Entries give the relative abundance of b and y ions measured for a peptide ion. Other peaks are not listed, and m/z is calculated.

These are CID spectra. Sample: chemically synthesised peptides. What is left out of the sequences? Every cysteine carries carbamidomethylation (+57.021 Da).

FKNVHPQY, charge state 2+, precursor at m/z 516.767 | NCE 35
182.081 40 y_1
276.171 150 b_2
310.140 60 y_2
362.200 20 b_6++
390.214 110 b_3
407.193 979 y_3
426.230 579 b_7++
443.233 130 y_7++
489.282 110 b_4
544.251 100 y_4
626.341 999 b_5
643.320 70 y_5
723.394 70 b_6
757.363 529 y_6
851.452 40 b_7
885.458 20 y_7

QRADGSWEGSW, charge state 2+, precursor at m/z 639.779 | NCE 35
205.097 310 y_1
285.167 70 b_2
292.129 210 y_2
308.146 30 b_6++
349.151 180 y_3
356.204 80 b_3
401.186 20 b_7++
465.707 100 b_8++
471.231 180 b_4
478.193 190 y_4
494.218 100 b_9++
528.253 400 b_5
537.734 999 b_10++
575.749 90 y_10++
615.284 230 b_6
664.273 100 y_5
751.305 50 y_6
801.364 320 b_7
808.326 60 y_7
923.353 80 y_8
930.406 490 b_8
987.428 200 b_9
994.390 110 y_9
1074.460 490 b_10

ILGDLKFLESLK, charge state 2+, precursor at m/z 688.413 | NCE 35
227.175 100 b_2
260.197 30 y_2
284.197 20 b_3
347.229 210 y_3
399.224 210 b_4
432.763 30 y_7++
476.271 110 y_4
489.305 260 y_8++
512.308 110 b_5
546.819 80 y_9++
575.329 999 y_10++
589.356 140 y_5
631.871 969 y_11++
640.403 70 b_6
736.424 549 y_6
787.471 70 b_7
864.519 390 y_7
900.555 100 b_8
977.603 380 y_8
1029.598 250 b_9
1092.630 50 y_9
1116.630 110 b_10
1149.651 709 y_10
1229.714 170 b_11
1262.735 30 y_11

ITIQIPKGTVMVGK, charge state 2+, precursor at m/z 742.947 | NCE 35
303.203 41 y_3
328.223 31 b_3
346.194 10 y_7++
410.241 31 y_8++
426.271 21 b_8++
434.243 51 y_4
456.282 144 b_4
458.768 31 y_9++
515.310 41 y_10++
526.329 21 b_10++
533.312 62 y_5
569.366 103 b_5
579.339 82 y_11++
591.849 10 b_11++
634.359 31 y_6
635.881 288 y_12++
641.384 31 b_12++
666.419 21 b_6
669.894 41 b_13++
686.405 196 y_13++
691.381 103 y_7
794.513 10 b_7
819.476 31 y_8
851.535 21 b_8
916.528 999 y_9
952.583 21 b_9
1029.613 165 y_10
1051.651 41 b_10
1157.671 51 y_11
1182.692 41 b_11
1270.755 31 y_12
1281.760 51 b_12
1338.781 72 b_13

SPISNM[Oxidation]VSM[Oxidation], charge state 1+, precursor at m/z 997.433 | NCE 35
298.176 20 b_3
352.154 10 y_3
385.208 20 b_4
499.251 150 b_5
613.232 180 y_5
646.286 320 b_6
700.264 539 y_6
745.355 999 b_7
813.348 240 y_7
832.387 470 b_8
910.401 50 y_8

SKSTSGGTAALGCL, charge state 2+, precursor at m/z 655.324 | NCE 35
216.134 40 b_2
292.133 190 y_2
303.166 40 b_3
349.154 310 y_3
404.214 70 b_4
424.709 20 b_10++
462.238 340 y_4
481.251 50 b_11++
491.246 130 b_5
509.762 60 b_12++
533.275 320 y_5
548.267 110 b_6
589.777 350 b_13++
604.312 200 y_6
605.289 150 b_7
611.808 60 y_13++
705.360 70 y_7
706.337 200 b_8
762.381 70 y_8
777.374 320 b_9
819.403 200 y_9
848.411 569 b_10
906.435 120 y_10
961.495 999 b_11
1007.483 50 y_11
1018.516 280 b_12
1094.515 170 y_12
1178.547 20 b_13

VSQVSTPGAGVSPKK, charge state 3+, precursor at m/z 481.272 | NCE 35
187.108 100 b_2
308.195 10 y_6++
315.166 90 b_3
343.713 10 y_7++
372.261 10 y_3
414.235 180 b_4
420.751 210 y_9++
459.293 120 y_4
471.274 170 y_10++
501.267 10 b_5
514.790 470 y_11++
558.361 20 y_5
564.325 500 y_12++
602.314 10 b_6
615.382 40 y_6
628.354 999 y_13++
671.870 549 y_14++
840.494 20 y_9

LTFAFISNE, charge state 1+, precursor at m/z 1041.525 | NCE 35
349.135 23 y_3
362.207 11 b_3
433.245 46 b_4
462.219 92 y_4
580.313 402 b_5
609.288 207 y_5
680.325 126 y_6
693.397 999 b_6
780.429 264 b_7
827.393 195 y_7
894.472 528 b_8
928.441 23 y_8

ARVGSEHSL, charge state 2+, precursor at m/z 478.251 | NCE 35
219.134 80 y_2
228.146 20 b_2
356.193 110 y_3
369.188 639 b_7++
384.235 10 b_4
412.704 999 b_8++
471.267 20 b_5
572.267 10 y_5
600.310 220 b_6
629.289 10 y_6
728.357 40 y_7
737.369 210 b_7